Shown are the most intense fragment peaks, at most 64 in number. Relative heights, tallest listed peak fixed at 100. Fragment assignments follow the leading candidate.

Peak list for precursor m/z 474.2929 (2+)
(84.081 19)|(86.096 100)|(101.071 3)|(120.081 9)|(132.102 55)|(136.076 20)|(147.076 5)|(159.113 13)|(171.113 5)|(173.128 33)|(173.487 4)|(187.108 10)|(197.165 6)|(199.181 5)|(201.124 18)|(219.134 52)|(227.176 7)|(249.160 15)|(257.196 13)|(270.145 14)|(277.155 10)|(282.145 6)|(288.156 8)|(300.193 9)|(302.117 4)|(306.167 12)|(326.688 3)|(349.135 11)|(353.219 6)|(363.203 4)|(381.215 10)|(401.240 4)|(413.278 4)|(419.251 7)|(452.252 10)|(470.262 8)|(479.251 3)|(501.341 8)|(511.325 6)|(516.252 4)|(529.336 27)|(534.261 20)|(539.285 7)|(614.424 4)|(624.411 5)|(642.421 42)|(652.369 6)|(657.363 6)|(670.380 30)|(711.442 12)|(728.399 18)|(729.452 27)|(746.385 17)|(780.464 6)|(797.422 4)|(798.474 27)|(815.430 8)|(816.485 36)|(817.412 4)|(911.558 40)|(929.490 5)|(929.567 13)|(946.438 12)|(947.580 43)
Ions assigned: Imm-K-NH3 = 84.081, Imm-L/I = 86.096, y1+ = 132.102, IL-CO internal = 199.181, y2-H2O+ = 201.124, y2+ = 219.134, IL internal = 227.176, y3-H2O+ = 288.156, y3+ = 306.167, y4-H2O+ = 401.240, y4+ = 419.251, a5+ = 501.341, b5-H2O+ = 511.325, b5+ = 529.336, a6+ = 614.424, b6-H2O+ = 624.411, b6+ = 642.421, b7-H2O+ = 711.442, b7+ = 729.452, b8-H2O+ = 798.474, b8+ = 816.485, prec+ = 947.580
Leading candidate: KISSILSSL
Match confidence: 99%
Modifications: none
Formula: C42H78N10O14
Explained intensity: 54%
Bonds covered: 4 of 8
Source protein: Regulation of nuclear pre-mRNA domain-containing protein 2 (RPRD2, Q5VT52)
Protein's organism: Homo sapiens

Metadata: Biological source: Homo sapiens. Measurement was carried out with no protease digestion. The mass spectrometer used for acquisition was Orbitrap Fusion.